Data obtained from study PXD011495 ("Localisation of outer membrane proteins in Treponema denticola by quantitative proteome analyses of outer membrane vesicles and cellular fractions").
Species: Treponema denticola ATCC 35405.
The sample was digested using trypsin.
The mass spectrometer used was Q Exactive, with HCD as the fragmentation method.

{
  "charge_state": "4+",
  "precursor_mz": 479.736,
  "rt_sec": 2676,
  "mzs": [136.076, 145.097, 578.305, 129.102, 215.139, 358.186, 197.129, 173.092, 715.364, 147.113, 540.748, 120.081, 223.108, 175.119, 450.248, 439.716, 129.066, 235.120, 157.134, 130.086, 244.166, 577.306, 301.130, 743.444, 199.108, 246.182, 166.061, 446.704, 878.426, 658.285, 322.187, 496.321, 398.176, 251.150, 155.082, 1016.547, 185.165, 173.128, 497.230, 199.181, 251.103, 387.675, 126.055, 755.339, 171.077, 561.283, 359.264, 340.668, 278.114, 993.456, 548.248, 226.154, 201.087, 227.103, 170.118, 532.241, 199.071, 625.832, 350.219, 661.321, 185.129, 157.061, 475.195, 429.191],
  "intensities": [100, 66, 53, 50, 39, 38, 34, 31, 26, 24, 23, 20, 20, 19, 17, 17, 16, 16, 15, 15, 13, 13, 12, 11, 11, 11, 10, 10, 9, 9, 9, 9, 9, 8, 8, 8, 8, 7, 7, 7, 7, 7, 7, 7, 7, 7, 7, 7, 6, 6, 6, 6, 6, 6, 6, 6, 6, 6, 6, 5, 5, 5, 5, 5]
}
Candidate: TAESYNPHEEYVHLVK
Match confidence: 99%
Could also be: nothing close
Mods: none
Formula: C86H126N22O28
Calculated mass: 1914.9112 Da
Explained intensity: 37%
Bonds covered: 8 of 15
Measured neutral mass: 1914.915 Da
Interpreted peaks: 136.08 Imm-Y, 145.10 a2, 129.10 y1-H2O, 173.09 b2, 147.11 y1, 130.09 y1-NH3, 577.31 y9++, 246.18 y2, 496.32 y4, 155.08 b2-H2O, 1016.55 y8, 755.34 int(PHEEYV), 359.26 y3, 625.83 y10++, 350.22 int(VHL)